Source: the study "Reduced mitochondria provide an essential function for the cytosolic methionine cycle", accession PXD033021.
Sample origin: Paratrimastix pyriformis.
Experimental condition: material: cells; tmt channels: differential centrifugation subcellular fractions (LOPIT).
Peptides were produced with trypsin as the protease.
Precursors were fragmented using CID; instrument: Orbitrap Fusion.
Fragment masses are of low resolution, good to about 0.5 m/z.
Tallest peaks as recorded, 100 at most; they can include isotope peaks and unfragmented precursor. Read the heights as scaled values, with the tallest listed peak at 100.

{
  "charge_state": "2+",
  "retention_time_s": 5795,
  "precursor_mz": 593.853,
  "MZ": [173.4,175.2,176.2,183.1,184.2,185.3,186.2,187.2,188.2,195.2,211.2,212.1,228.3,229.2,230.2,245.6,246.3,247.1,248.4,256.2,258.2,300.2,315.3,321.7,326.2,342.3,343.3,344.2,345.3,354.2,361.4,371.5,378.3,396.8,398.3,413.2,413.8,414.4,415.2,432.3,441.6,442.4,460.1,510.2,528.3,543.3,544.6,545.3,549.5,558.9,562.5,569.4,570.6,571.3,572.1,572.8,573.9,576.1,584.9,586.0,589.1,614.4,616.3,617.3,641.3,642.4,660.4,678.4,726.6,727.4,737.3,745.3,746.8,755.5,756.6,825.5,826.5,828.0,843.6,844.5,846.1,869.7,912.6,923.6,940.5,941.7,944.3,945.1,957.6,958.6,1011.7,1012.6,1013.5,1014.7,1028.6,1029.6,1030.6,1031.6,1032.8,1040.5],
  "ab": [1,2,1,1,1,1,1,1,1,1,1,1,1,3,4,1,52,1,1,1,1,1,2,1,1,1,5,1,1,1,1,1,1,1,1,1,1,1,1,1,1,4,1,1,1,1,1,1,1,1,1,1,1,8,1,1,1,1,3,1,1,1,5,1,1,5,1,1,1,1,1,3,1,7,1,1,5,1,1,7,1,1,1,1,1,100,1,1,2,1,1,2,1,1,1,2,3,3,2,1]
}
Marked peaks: [(175.2, "y1 +R"), (246.3, "y2 +A"), (616.3, "y6"), (745.3, "y7 +E"), (844.5, "y8 +V"), (343.3, "b1 +(+229.16)-L"), (442.4, "b2 +V"), (571.3, "b3 +E"), (642.4, "b4 +A"), (755.5, "b5 +L"), (941.7, "b7 +AD"), (1012.6, "b8 +A"), (229.2, "y2-NH3"), (584.9, "precursor-H2O^2+"), (572.1, "b3 isotope"), (617.3, "y6 isotope"), (756.6, "b5 isotope"), (1013.5, "b8 isotope")]
Leading candidate: (+229.16)-LVEALADAR
Est. probability: 0.99
Molecular formula: C49[13C]4H92N13[15N]O16; Matched intensity: 82%; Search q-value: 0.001; From protein: Alanine transaminase (PAPYR_3344, A0ABQ8UMD4); Protein's organism: Paratrimastix pyriformis; Neutral mass: 1185.691 Da